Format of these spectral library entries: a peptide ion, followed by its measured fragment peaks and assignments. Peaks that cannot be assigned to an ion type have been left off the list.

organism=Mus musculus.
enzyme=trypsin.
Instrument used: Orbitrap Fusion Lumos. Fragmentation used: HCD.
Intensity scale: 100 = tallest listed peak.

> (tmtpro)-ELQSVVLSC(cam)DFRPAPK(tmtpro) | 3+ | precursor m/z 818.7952
[510.32,100] (y6++),
[548.37,52] (y2),
[861.50,39] (b5),
[434.26,36] (b1),
[716.46,35] (y4),
[1019.63,28] (y6),
[960.57,23] (b6),
[1494.80,23] (y10),
[762.43,22] (b4),
[547.34,19] (b2),
[1435.74,18] (b10),
[1593.88,18] (y11),
[675.40,18] (b3),
[1381.72,16] (y9),
[305.21,15] (tag ion),
[1779.97,13] (y13),
[451.32,12] (y1),
[1073.66,12] (b7),
[1011.06,10] (y15++),
[954.52,10] (y14++),
[744.42,9] (b4-H2O),
[869.96,8] (b12++),
[890.50,8] (y13++),
[812.79,6] (precursor-H2O+++),
[304.18,6] (int FR),
[797.44,6] (y11++),
[1692.96,6] (y12),
[120.08,5] (imm F)
Estimated confidence: secure

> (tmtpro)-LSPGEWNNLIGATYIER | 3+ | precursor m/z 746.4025
[809.42,100] (y7),
[788.45,82] (b5),
[922.50,76] (y8),
[505.33,64] (b2),
[159.09,52] (imm W),
[418.30,32] (b1),
[175.12,21] (y1),
[1035.58,11] (y9),
[760.45,11] (a5),
[974.53,11] (b6),
[659.41,10] (b4),
[752.39,10] (y6),
[136.08,10] (imm Y),
[681.36,10] (y5),
[1202.61,9] (b8),
[284.12,9] (int PGE),
[301.13,9] (int WN),
[229.09,8] (int NN),
[487.32,8] (b2-H2O),
[305.21,7] (tag ion),
[1149.62,6] (y10),
[580.31,6] (y4),
[390.30,6] (a1),
[1088.57,6] (b7),
[415.17,5] (int WNN),
[304.16,5] (y2),
[342.18,4] (int NNL),
[584.25,4] (int PGEWN)
Estimated confidence: secure

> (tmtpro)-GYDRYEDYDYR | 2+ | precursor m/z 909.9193
[338.18,100] (y2),
[1481.65,30] (b9),
[1203.56,22] (b7),
[616.27,15] (y4),
[175.12,15] (y1),
[136.08,7] (imm Y),
[321.16,7] (y2-NH3),
[901.41,6] (precursor-NH3++),
[640.33,6] (b3),
[842.33,6] (y6-H2O),
[741.33,5] (b9++),
[900.91,4] (precursor-H2O++),
[1186.54,4] (b7-NH3),
[1464.62,4] (b9-NH3),
[158.09,3] (y1-NH3),
[731.30,3] (y5),
[1023.41,3] (y7),
[1162.48,3] (y8-NH3),
[1060.55,3] (a6),
[1088.54,3] (b6),
[1463.64,3] (b9-H2O),
[1179.50,2] (y8),
[564.24,2] (int DRYE),
[602.28,2] (b7++),
[112.09,2] (imm R-NH3),
[157.11,2] (y1-H2O)
Estimated confidence: secure

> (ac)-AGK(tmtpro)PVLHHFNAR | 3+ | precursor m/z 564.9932
[603.38,100] (b3),
[644.33,68] (y5),
[1090.59,66] (y9),
[781.39,57] (y6),
[305.21,36] (tag ion),
[507.27,35] (y4),
[894.47,34] (y7),
[110.07,31] (imm H),
[169.13,24] (int PV-CO),
[799.50,21] (b5),
[391.20,19] (y6++),
[322.67,16] (y5++),
[545.80,16] (y9++),
[197.13,16] (int PV),
[114.06,16] (b1),
[171.08,14] (b2),
[575.38,13] (a3),
[912.59,12] (b6),
[302.19,12] (b3++),
[490.33,11] (int GK(tmtpro)),
[175.12,11] (y1),
[993.54,11] (y8),
[627.30,9] (y5-NH3),
[360.20,9] (y3),
[462.34,7] (int GK(tmtpro)-CO),
[1073.57,7] (y9-NH3),
[275.13,6] (int HH),
[764.36,6] (y6-NH3),
[447.74,6] (y7++),
[771.51,6] (a5),
[251.15,5] (int LH),
[310.21,5] (int PVL),
[285.14,4] (int HF),
[350.72,4] (b4++),
[223.16,4] (int LH-CO),
[343.17,3] (y3-NH3),
[527.31,3] (y11+++),
[525.33,3] (b7++),
[257.14,3] (int HF-CO),
[877.44,3] (y7-NH3),
[246.16,3] (y2),
[884.59,3] (a6),
[447.27,3] (int PVLH),
[470.22,3] (int HFNA),
[388.21,2] (int LHH)
Estimated confidence: secure

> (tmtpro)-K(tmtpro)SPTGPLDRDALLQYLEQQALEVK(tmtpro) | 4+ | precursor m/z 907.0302
[451.32,100] (y1),
[550.39,69] (y2),
[679.43,62] (y3),
[1051.12,52] (b14++),
[701.08,48] (b14+++),
[836.14,41] (b17+++),
[792.52,40] (y4),
[755.43,34] (b15+++),
[878.83,30] (b18+++),
[863.56,29] (y5),
[987.09,25] (b13++),
[1132.65,23] (b15++),
[1189.19,23] (b16++),
[793.13,22] (b16+++),
[930.54,20] (b12++),
[1253.71,20] (b17++),
[921.85,20] (b19+++ M+1),
[1317.74,16] (b18++),
[240.10,16] (int EQ-H2O),
[101.07,12] (imm Q),
[136.08,11] (imm Y),
[243.13,11] (int LE),
[921.51,9] (b19+++),
[412.78,9] (b2++),
[702.92,9] (b8++),
[838.49,9] (b10++),
[369.26,8] (b1++),
[511.83,7] (b4++),
[257.12,6] (int QQ),
[258.11,6] (int EQ)
Estimated confidence: secure